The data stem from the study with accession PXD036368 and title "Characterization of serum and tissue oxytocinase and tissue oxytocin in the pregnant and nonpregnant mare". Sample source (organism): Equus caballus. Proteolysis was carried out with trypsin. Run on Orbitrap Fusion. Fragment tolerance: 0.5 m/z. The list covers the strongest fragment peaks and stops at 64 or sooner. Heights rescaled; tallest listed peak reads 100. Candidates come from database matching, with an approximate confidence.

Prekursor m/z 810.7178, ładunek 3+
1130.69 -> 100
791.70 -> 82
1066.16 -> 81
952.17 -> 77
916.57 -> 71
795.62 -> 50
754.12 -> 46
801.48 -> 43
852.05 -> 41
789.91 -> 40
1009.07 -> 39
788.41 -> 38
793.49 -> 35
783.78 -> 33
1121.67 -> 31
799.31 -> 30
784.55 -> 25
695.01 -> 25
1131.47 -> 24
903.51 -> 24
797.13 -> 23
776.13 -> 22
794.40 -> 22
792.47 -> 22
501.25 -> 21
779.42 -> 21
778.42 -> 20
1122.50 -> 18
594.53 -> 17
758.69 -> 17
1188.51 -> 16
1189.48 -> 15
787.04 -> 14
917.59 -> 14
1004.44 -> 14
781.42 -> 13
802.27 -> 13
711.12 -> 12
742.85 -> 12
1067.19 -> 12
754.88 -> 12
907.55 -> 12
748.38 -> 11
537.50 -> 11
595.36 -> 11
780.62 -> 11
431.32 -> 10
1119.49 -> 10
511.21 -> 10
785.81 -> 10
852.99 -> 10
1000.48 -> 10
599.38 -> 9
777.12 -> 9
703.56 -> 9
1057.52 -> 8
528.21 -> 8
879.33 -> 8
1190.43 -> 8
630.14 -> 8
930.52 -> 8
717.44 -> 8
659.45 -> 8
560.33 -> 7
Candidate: AVENNAEDAQSNDGKEVVEVGQK (very strong)
Calculated mass: 2429.1306 Da
Precursor mass error: +0.4 ppm
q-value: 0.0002
From protein: non-specific serine/threonine protein kinase (SLK, A0A3Q2HIU3)
Location: 562-584
Precursor neutral mass: 2429.132 Da
Order taken from the database: A1-V2, D8-Q10, S11-N12, D13-V17, V20-K23
Fragment annotation: 1130.69: y_21^2, 1066.16: y_20^2, 952.17: y_18^2, 916.57: y_17^2, 754.12: y_21^3, 852.05: y_16^2, 1009.07: y_19^2, 695.01: y_13^2, 594.53: y_11^2, 431.32: y_4, 511.21: b_5-NH3, 599.38: b_6, 528.21: b_5, 659.45: y_6, 560.33: y_5